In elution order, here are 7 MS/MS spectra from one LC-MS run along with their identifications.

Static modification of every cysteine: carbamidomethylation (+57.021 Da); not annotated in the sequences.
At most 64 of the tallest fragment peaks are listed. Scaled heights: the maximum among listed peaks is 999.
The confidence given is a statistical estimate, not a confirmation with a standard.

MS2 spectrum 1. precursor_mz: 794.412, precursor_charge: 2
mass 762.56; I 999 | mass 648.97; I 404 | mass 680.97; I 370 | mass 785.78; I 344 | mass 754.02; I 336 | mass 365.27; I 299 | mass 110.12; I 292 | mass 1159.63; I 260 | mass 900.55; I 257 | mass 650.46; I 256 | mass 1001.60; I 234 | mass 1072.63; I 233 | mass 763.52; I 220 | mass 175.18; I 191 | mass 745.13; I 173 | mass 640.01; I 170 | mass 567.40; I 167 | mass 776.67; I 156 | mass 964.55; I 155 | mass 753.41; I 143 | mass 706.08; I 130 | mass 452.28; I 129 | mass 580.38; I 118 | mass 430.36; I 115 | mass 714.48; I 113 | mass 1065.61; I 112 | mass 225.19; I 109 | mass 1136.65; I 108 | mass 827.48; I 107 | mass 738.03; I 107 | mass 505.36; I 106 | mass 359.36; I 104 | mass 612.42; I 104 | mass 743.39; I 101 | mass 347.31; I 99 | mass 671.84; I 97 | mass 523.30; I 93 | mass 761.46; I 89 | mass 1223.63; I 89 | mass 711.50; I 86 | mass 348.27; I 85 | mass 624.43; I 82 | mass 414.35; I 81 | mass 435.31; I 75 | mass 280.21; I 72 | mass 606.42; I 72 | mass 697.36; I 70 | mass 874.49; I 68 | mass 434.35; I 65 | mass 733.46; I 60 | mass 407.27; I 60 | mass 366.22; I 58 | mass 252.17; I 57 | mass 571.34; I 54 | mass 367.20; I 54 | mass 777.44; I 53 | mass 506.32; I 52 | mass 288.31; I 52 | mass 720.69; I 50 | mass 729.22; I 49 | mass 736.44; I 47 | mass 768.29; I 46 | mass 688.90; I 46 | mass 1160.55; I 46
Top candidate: LNHSATHLM[Oxidation]HAALR (0.99)
Mods: oxidation on M9 | Calculated monoisotopic mass: 1586.8100 Da | Matched intensity: 44% | Bond coverage: 13 of 13 | Order taken from the database: none
Identified fragments: 680.97 -> y12^2, 785.78 -> prec-H2O^2, 365.27 -> b3, 110.12 -> imm. H, 175.18 -> y1, 567.40 -> y5, 964.55 -> y8, 452.28 -> b4, 430.36 -> y4, 714.48 -> y6, 1065.61 -> y9, 1136.65 -> y10, 827.48 -> y7, 738.03 -> y13^2, 505.36 -> b5-H2O, 359.36 -> y3, 612.42 -> y11^2, 743.39 -> b7-H2O, 347.31 -> b3-H2O, 523.30 -> b5, 761.46 -> b7, 1223.63 -> y11, 624.43 -> b6, 414.35 -> y7^2, 435.31 -> b4-NH3, 606.42 -> b6-H2O, 697.36 -> y6-NH3, 874.49 -> b8, 434.35 -> b4-H2O, 733.46 -> a7, 366.22 -> b3 13C, 288.31 -> y2

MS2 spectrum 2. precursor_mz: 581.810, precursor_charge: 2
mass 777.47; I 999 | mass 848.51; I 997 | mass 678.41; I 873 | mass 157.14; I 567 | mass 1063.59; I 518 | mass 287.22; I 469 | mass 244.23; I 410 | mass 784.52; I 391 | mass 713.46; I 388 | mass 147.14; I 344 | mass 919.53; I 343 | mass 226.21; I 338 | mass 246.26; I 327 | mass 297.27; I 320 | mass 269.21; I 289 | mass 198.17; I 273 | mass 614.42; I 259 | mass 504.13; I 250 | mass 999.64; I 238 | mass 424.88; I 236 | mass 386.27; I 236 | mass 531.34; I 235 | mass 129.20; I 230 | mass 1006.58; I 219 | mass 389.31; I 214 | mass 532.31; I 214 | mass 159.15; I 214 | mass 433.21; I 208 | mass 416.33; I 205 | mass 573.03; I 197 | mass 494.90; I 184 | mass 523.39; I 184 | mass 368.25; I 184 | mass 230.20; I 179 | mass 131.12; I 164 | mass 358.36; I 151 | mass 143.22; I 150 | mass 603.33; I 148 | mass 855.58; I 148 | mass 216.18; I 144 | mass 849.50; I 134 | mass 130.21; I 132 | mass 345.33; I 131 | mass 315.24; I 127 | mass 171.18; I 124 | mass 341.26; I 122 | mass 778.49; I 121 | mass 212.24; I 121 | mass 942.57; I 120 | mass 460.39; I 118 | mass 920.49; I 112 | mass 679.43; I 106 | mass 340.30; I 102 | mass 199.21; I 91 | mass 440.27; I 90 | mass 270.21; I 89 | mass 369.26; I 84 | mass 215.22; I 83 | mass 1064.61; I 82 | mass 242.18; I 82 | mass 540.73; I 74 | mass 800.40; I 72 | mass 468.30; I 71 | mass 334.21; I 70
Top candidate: VGSAAVM[Oxidation]DAVVK (0.99)
Mods: oxidation on M7 | Calculated monoisotopic mass: 1161.6064 Da | Matched intensity: 66% | Bond coverage: 11 of 11 | Order taken from the database: none
Identified fragments: 777.47 -> y7, 848.51 -> y8, 678.41 -> y6, 157.14 -> b2, 1063.59 -> y11, 287.22 -> a4, 244.23 -> b3, 147.14 -> y1, 919.53 -> y9, 226.21 -> b3-H2O, 246.26 -> y2, 297.27 -> b4-H2O, 614.42 -> b7-H2O, 424.88 -> y8^2, 386.27 -> b5, 531.34 -> y5, 129.20 -> a2 or y1-H2O, 1006.58 -> y10, 389.31 -> y7^2, 416.33 -> y4, 573.03 -> prec-H2O^2, 368.25 -> b5-H2O, 216.18 -> a3, 849.50 -> y8 13C, 345.33 -> y3, 315.24 -> b4, 778.49 -> y7 13C, 460.39 -> y9^2, 920.49 -> y9 13C, 679.43 -> y6 13C, 1064.61 -> y11 13C, 800.40 -> b9-H2O, 468.30 -> b6-NH3

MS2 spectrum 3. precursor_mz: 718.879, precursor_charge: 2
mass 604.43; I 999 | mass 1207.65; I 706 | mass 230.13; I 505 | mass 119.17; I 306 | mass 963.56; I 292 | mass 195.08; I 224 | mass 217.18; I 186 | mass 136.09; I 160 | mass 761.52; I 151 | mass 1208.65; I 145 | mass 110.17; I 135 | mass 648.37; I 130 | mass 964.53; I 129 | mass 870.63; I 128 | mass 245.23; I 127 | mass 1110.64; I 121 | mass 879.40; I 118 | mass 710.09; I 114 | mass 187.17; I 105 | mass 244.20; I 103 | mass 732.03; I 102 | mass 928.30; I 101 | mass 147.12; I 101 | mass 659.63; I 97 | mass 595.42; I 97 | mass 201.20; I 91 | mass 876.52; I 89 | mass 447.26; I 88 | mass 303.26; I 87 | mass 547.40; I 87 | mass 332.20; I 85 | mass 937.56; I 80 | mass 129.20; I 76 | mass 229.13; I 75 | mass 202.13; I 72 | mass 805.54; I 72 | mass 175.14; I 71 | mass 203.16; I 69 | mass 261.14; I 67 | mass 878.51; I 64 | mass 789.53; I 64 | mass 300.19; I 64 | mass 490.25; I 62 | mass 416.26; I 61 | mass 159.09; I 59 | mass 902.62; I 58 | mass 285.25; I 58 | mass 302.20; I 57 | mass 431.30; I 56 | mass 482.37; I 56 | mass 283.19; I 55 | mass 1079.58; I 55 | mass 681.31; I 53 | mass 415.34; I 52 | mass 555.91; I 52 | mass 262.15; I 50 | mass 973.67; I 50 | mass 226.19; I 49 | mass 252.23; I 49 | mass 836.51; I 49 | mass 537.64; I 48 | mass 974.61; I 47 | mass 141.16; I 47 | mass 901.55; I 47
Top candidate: TQPFSDLTFRPK (0.99)
Mods: none | Calculated monoisotopic mass: 1435.7460 Da | Matched intensity: 52% | Bond coverage: 9 of 11 | Order taken from the database: T1-Q2, F9-R10
Identified fragments: 604.43 -> y10^2, 1207.65 -> y10, 230.13 -> b2, 963.56 -> y8, 761.52 -> y6, 1208.65 -> y10 13C, 648.37 -> y5, 964.53 -> y8 13C, 1110.64 -> y9, 710.09 -> prec-H2O^2, 244.20 -> y2, 147.12 -> y1, 595.42 -> y10-H2O^2, 876.52 -> y7, 547.40 -> y4, 129.20 -> y1-H2O, 789.53 -> b7, 482.37 -> y8^2, 555.91 -> y9^2, 226.19 -> y2-H2O

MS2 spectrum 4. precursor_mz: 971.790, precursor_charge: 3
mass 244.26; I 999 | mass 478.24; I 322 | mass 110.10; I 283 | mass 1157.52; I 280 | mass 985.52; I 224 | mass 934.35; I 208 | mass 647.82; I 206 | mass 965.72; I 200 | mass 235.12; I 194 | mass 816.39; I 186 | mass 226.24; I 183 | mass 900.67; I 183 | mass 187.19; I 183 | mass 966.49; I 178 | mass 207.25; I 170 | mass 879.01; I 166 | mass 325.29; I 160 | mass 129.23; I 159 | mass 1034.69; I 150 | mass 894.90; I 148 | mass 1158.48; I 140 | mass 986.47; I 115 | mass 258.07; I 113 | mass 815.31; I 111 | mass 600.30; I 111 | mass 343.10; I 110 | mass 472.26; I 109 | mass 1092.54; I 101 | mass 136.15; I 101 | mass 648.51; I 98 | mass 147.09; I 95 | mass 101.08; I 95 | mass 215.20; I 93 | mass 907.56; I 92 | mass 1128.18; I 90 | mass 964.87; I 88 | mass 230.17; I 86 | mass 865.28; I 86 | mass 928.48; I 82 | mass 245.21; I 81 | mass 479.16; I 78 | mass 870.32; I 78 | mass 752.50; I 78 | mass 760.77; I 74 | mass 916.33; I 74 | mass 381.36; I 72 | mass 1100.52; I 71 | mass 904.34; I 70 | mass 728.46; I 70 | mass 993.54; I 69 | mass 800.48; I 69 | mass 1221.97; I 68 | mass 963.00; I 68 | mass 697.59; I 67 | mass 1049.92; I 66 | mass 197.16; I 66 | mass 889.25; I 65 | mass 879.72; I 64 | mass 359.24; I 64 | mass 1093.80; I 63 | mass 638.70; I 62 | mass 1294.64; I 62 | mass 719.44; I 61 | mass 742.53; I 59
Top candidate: LTEEQMDNFRQEVHGNGLSSYPHPK (0.85); else LTQEQMDNFRQEVHGNGLSSYPHPK picked at isotope +1 (0.15)
The fragments do not clearly separate these candidates.
Mods: none | Calculated monoisotopic mass: 2912.3512 Da | Matched intensity: 55% | Bond coverage: 12 of 24 | Order taken from the database: E3-Q5, M6-H14, G15-N16, S20-Y21
Identified fragments, assuming the first: 244.26 -> y2, 478.24 -> y4, 110.10 -> imm. H, 1157.52 -> y20^2, 985.52 -> y9, 934.35 -> y24^3, 816.39 -> y15-H2O^2, 226.24 -> y2-H2O, 900.67 -> y23^3, 187.19 -> a2, 129.23 -> y1-H2O, 986.47 -> y9 13C, 815.31 -> y7, 136.15 -> imm. Y, 147.09 -> y1, 215.20 -> b2, 1128.18 -> b20-H2O^2, 964.87 -> b16^2, 928.48 -> y8, 479.16 -> y4 13C, 870.32 -> b14-H2O^2, 381.36 -> y3, 728.46 -> y6, 993.54 -> b17^2, 1049.92 -> b18^2, 197.16 -> b2-H2O, 879.72 -> b14^2, 1093.80 -> b19^2

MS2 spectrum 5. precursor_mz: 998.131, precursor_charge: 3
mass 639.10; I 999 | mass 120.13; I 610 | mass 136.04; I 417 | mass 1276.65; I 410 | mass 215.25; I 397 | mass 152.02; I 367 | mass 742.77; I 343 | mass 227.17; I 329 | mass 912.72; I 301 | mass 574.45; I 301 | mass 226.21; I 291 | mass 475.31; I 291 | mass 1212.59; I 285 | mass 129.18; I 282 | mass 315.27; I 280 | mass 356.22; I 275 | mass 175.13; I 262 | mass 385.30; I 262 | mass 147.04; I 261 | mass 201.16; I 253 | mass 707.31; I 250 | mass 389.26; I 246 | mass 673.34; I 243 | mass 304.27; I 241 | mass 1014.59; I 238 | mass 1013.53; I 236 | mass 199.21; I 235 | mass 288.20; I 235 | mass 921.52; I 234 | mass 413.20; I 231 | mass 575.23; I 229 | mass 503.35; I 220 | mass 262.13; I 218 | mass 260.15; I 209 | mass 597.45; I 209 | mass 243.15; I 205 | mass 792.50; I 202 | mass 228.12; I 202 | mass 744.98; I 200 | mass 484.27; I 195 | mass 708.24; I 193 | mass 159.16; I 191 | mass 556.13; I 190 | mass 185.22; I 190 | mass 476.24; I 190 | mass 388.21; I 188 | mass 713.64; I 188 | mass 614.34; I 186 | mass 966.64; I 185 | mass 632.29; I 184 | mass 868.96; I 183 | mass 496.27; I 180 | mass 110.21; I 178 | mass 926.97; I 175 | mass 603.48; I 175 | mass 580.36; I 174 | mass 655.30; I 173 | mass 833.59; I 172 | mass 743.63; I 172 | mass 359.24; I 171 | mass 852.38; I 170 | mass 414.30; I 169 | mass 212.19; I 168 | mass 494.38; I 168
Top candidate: ASVGVM[Oxidation]AEGEYTFGTAEPEEM[Oxidation]TVVSGALK (0.90)
Mods: oxidation on M6 and oxidation on M21 | Calculated monoisotopic mass: 2991.3729 Da | Matched intensity: 34% | Bond coverage: 11 of 28 | Order taken from the database: A1-S2, V3-G4, V5-A7, E8-E17, P18-E20, M21-T22, G26-A27
Identified fragments: 639.10 -> y12^2, 120.13 -> imm. F, 136.04 -> imm. Y, 1276.65 -> y12, 574.45 -> y6, 475.31 -> y5, 129.18 -> y1-H2O, 315.27 -> b4, 147.04 -> y1, 673.34 -> y7, 921.52 -> y9, 260.15 -> y2, 243.15 -> y2-NH3, 159.16 -> b2, 388.21 -> y4, 614.34 -> b7-H2O, 632.29 -> b7

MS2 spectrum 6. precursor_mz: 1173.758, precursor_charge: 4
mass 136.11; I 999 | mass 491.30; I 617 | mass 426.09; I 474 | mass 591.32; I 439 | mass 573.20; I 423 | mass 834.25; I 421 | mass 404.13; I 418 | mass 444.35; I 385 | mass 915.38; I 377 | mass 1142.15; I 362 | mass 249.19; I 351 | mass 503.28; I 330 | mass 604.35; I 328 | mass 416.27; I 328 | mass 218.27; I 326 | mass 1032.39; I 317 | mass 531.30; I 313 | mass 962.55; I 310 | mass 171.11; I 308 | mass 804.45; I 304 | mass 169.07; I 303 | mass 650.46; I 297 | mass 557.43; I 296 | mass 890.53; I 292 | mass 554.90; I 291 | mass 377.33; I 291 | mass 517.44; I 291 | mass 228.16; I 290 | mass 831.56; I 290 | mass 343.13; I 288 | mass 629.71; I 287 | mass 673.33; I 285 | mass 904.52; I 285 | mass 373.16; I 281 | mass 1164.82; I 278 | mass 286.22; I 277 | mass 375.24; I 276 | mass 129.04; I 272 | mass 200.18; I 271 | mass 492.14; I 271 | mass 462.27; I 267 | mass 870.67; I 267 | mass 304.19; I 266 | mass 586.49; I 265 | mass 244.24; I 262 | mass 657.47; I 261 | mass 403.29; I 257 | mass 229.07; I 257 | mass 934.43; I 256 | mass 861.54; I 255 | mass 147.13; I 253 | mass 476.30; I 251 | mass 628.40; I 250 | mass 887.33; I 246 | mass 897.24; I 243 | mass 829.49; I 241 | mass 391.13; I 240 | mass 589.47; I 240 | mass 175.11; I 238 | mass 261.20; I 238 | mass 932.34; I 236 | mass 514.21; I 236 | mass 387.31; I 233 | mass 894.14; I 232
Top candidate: STDSAEGADVVDM[Oxidation]NLTYLYNDGEFWHFMNNETFEQLSADAK picked at isotope +1 (0.90)
Mods: oxidation on M13 | Calculated monoisotopic mass: 4690.0064 Da | Matched intensity: 38% | Bond coverage: 12 of 40 | Order taken from the database: S1-D3, G7-D9, D12-F33, E34-Q35, A38-D39
Identified fragments: 136.11 -> imm. Y, 491.30 -> y5, 591.32 -> b6, 573.20 -> b6-H2O, 834.25 -> b9, 404.13 -> y4, 915.38 -> b10-H2O, 604.35 -> y6, 218.27 -> y2, 1032.39 -> b11, 171.11 -> b2-H2O, 373.16 -> b4-H2O, 286.22 -> b3-H2O, 129.04 -> y1-H2O, 200.18 -> y2-H2O, 492.14 -> y5 13C, 462.27 -> b5, 304.19 -> b3, 861.54 -> y8, 147.13 -> y1, 391.13 -> b4

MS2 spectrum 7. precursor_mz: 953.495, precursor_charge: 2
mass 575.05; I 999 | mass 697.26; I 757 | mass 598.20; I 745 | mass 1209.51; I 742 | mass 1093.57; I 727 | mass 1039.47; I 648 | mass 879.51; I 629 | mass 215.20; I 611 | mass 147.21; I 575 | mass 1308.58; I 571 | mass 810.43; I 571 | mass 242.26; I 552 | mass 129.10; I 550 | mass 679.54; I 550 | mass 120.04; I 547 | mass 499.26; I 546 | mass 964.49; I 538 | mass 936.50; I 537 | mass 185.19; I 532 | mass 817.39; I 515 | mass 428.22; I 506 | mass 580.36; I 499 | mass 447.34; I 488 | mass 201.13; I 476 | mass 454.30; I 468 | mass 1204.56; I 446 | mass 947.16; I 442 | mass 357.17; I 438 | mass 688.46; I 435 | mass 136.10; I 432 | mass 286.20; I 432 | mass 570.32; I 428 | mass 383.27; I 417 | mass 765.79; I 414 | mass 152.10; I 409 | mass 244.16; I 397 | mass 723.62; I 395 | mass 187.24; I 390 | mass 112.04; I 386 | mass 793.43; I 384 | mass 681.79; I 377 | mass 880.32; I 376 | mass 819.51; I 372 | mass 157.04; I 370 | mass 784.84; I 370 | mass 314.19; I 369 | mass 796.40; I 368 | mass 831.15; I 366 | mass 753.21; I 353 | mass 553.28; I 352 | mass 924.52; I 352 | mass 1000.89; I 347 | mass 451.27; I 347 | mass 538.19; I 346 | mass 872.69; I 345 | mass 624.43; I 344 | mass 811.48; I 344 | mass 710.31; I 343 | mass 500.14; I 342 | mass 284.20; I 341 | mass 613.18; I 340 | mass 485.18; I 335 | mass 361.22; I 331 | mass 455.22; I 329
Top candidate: ALGADAVVGIDIDYETVGK (0.99)
Mods: none | Calculated monoisotopic mass: 1904.9731 Da | Matched intensity: 28% | Bond coverage: 9 of 18 | Order taken from the database: A1-L2, A4-D5, G9-I10, I12-G18
Identified fragments: 697.26 -> b8, 598.20 -> b7, 1209.51 -> y11, 1039.47 -> y9, 147.21 -> y1, 1308.58 -> y12, 242.26 -> b3, 129.10 -> y1-H2O, 499.26 -> b6, 185.19 -> b2, 428.22 -> b5, 580.36 -> b7-H2O, 136.10 -> imm. Y, 157.04 -> a2, 924.52 -> y8

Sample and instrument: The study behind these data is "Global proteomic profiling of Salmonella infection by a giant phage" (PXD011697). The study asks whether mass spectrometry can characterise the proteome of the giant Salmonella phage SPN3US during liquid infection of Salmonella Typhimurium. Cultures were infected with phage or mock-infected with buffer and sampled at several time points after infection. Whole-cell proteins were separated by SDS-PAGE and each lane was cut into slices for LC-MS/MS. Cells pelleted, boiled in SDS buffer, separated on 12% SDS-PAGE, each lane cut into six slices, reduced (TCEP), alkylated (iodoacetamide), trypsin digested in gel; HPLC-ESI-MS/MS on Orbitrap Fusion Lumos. Conditions of this sample: organism: Salmonella enterica serovar Typhimurium; material: cells; medium: M9CA medium with glucose. Peptides were generated by digestion with trypsin. Acquisition was done on Orbitrap Fusion Lumos. Fragment m/z values are accurate only to about 0.5.